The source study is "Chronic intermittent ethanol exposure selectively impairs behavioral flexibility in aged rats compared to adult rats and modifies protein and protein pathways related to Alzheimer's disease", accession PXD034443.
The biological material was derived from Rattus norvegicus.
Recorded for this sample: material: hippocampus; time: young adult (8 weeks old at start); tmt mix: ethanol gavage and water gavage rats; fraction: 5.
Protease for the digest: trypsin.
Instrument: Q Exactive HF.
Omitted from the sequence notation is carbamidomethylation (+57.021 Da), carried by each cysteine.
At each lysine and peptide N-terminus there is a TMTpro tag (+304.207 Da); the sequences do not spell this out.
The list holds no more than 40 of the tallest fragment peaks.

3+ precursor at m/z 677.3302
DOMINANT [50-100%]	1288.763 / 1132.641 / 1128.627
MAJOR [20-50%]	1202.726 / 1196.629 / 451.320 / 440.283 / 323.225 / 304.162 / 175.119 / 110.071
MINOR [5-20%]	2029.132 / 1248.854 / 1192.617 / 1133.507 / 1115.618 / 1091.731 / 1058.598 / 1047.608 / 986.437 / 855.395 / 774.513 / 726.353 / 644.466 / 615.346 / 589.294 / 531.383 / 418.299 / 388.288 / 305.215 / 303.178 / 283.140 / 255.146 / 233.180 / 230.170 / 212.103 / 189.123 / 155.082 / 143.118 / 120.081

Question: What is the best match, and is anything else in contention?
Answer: PGGAFYFMEHVADER
Probability: 99%
Other contenders: none

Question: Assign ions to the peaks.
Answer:
  110.071 imm H
  120.081 imm F
  175.119 y1+
  304.162 y2+
  305.215 intact tag
  589.294 y5+
  726.353 y6+
  855.395 y7+
  986.437 y8+
  1133.507 y9+